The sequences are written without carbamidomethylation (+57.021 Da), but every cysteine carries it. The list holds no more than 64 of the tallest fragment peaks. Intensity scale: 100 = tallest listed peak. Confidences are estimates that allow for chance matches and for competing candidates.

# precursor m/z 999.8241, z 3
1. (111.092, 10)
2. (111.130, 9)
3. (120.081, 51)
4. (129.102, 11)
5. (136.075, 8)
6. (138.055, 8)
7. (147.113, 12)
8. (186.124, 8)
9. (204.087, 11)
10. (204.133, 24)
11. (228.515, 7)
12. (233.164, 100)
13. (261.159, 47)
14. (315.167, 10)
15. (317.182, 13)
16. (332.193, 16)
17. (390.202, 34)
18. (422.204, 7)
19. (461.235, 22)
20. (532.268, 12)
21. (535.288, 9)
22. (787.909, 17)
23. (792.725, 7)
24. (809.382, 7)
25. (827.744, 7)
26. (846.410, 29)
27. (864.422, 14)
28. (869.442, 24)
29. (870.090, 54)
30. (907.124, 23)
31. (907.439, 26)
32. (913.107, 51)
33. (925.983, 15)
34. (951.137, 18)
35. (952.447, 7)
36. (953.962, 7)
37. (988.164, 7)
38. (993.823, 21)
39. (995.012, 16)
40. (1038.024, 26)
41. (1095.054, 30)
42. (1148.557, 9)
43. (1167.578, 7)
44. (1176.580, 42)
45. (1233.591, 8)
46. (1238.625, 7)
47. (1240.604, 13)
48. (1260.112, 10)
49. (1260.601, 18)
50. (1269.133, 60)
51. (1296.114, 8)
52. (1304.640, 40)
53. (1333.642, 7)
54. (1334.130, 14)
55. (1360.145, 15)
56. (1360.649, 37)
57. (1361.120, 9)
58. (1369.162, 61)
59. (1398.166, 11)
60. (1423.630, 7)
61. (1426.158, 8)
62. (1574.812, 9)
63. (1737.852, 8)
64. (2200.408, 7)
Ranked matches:
#1 FIEAGQYNSHLYGTSVQSVREVAEQGK [99%]
Calculated mass: 2996.4628 Da; Precursor error: -4.1 ppm; Backbone bonds with an ion: 15 of 26; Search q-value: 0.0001; Source protein: Disks large homolog 4 (DLG4, P78352); Position in protein: 598-624; Observed mass: 2996.450 Da; Residues the ladder does not order: F1-I2, S9-H10, G13-V22
Fragment ions: {"y1": 147.11, "y2": 204.13, "y3": 332.19, "y5": 532.27, "y15": 1574.81, "y15++": 787.91, "y16++": 869.44, "y17++": 925.98, "y19++": 1038.02, "y20++": 1095.05, "y21++": 1176.58, "y22++": 1240.60, "y24++": 1304.64, "y24+++": 870.09, "y25++": 1369.16, "y25+++": 913.11, "b2": 261.16, "b3": 390.20, "b4": 461.24, "b7": 809.38, "b11": 1260.60, "b23++": 1269.13, "b24++": 1333.64, "y1-H2O": 129.10, "y2-H2O": 186.12, "y3-NH3": 315.17, "y21-H2O++": 1167.58, "y24-NH3++": 1296.11, "y25-H2O++": 1360.15, "y25-NH3++": 1360.65, "b23-H2O++": 1260.11, "a2": 233.16, "parent-H2O+++": 993.82, "imm F": 120.08, "imm Y": 136.08}

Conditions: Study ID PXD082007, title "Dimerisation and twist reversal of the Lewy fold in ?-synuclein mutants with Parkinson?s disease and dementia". Taxon: Homo sapiens. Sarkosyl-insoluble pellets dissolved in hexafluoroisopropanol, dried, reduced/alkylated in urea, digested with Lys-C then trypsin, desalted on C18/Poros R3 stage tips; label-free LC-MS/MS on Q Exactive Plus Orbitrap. Recorded for this sample: material: brain; extract: sarkosyl-insoluble fraction; method: label-free LC-MS/MS, Q Exactive Plus. The peptides result from digestion with trypsin. Fragmentation by HCD.